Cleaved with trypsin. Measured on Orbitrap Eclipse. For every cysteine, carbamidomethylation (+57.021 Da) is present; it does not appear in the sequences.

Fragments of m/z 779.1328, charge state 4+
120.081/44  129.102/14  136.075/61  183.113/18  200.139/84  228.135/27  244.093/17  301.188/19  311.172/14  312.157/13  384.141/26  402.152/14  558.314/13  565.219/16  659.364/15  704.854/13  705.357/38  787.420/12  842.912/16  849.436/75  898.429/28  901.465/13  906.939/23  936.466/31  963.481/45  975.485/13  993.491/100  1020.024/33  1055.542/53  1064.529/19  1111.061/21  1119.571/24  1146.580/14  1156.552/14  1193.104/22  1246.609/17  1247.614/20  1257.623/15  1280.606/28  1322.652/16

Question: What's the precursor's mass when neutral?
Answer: Subtract 1.00728 from the m/z and multiply the result by 4: 3112.502 Da.

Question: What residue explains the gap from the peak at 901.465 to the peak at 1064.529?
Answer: A difference of 163.064 is observed; it matches tyrosine (Y), residue mass 163.063.

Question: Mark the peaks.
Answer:
  558.314 y4
  659.364 y5
  787.420 y6
  901.465 y7
  1064.529 y8
  1280.606 y10
  704.854 y11++
  842.912 y13++
  906.939 y14++
  963.481 y15++
  1020.024 y16++
  1055.542 y17++
  1119.571 y18++
  1193.104 y19++
  1257.623 y20++
  228.135 b2
  898.429 b22+++
  1111.061 y18-NH3++
  200.139 a2
  244.093 int. NE
  120.081 imm(F)
  136.075 imm(Y)

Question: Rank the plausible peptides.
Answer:
  NLNEEEFQALLQEFKTDYNQTHFVR (confidence 99%)

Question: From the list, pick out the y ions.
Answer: y4, y5, y6, y7, y8, y10, y11, y13, y14, y15, y16, y17, y18, y19 and y20.